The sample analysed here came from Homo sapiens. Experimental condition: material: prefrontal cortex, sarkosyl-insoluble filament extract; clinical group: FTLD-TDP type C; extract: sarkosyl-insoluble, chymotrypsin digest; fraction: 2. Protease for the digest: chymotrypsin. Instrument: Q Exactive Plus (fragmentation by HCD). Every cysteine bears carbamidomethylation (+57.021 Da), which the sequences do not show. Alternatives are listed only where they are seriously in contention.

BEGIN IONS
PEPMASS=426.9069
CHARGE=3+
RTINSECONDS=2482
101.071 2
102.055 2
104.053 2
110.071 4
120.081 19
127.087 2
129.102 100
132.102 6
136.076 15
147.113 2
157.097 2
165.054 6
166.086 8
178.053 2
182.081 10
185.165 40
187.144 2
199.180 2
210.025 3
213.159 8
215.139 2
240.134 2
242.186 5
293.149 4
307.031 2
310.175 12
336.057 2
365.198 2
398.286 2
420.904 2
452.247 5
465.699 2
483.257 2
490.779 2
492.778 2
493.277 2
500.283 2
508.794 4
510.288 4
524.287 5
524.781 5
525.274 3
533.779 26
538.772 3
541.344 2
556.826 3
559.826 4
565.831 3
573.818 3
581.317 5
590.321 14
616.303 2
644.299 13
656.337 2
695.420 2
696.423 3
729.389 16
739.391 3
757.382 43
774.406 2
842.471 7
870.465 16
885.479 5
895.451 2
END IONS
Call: VLTEREGALKY 99%
Modified residues: none
Calculated mass: 1277.6980 Da
Cleavages seen: 5 of 10
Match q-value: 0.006
Protein: Arf-GAP with dual PH domain-containing protein 1 (ADAP1, O75689)
Location: 152-162
Protein's organism: Homo sapiens
Fragment assignments:
a2: 185.17
y9(2+): 533.78
Imm-Y: 136.08
y10(2+): 590.32
y2: 310.18
y1: 182.08
b2: 213.16
y10-H2O(2+): 581.32
y2-NH3: 293.15
y8(2+): 483.26
Imm-E: 102.06
precursor-H2O(3+): 420.90
int(LTER): 500.28